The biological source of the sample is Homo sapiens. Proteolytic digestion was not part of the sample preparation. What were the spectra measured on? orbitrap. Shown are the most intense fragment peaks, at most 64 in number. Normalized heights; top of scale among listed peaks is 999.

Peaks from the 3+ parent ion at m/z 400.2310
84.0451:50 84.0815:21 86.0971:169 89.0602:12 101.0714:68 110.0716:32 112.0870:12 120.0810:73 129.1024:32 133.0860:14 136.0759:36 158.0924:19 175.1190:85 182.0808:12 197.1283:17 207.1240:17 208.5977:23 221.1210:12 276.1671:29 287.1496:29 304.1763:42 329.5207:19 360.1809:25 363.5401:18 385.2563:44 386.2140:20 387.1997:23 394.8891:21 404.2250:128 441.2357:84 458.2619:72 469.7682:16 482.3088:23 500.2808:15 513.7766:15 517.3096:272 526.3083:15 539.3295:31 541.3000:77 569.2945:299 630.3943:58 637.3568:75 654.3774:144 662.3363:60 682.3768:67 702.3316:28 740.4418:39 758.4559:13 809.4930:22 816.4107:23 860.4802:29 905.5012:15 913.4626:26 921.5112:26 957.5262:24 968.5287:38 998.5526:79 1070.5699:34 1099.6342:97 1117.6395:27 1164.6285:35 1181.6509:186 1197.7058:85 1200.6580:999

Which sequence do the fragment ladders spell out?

Precursor record: m/z 400.2310 | charge 3+ | neutral mass 1197.671 Da.

Series: y; read from: C-terminus; start: water plus a proton (19.018):
y1 175.1190: +156.1012 = R
y2 276.1671: +101.0481 = T
y3 404.2250: +128.0579 = Q
y4 517.3096: +113.0846 = L/I
y5 630.3943: +113.0847 = L/I
y6 758.4559: +128.0616 = Q
Remaining mass between the last y ion and MH+: 440.22 = a gap, not read here

b ladder as read from the N-terminus, with a proton (1.007) as the base:
b2 304.1763: +303.1690 = a gap that could be F + R
b3 441.2357: +137.0594 = H
b4 569.2945: +128.0588 = Q
b5 682.3768: +113.0823 = L/I

The steps fix <gap 303.1690>HQLLQTR, where a mass stands for residues that they leave open. L = Leu or Ile.

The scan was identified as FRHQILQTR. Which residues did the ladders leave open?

303.1690: FR, 303.170 by calculation
Calculated mass 1197.673 Da; observed 1197.671 Da.

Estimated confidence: almost certain
Identified fragments: 175.1190 (y1+); 276.1671 (y2+); 404.2250 (y3+); 517.3096 (y4+); 630.3943 (y5+); 758.4559 (y6+); 526.3083 (y8++); 304.1763 (b2+); 441.2357 (b3+); 221.1210 (b3++); 569.2945 (b4+); 682.3768 (b5+); 158.0924 (y1-NH3+); 386.2140 (y3-H2O+); 387.1997 (y3-NH3+); 500.2808 (y4-NH3+); 740.4418 (y6-H2O+); 287.1496 (b2-NH3+); 905.5012 (b7-H2O+); 541.3000 (a4+); 84.0451 (imm(Q-NH3)); 86.0971 (imm(L/I)); 101.0714 (imm(Q)); 110.0716 (imm(H)); 112.0870 (imm(R-NH3)); 120.0810 (imm(F))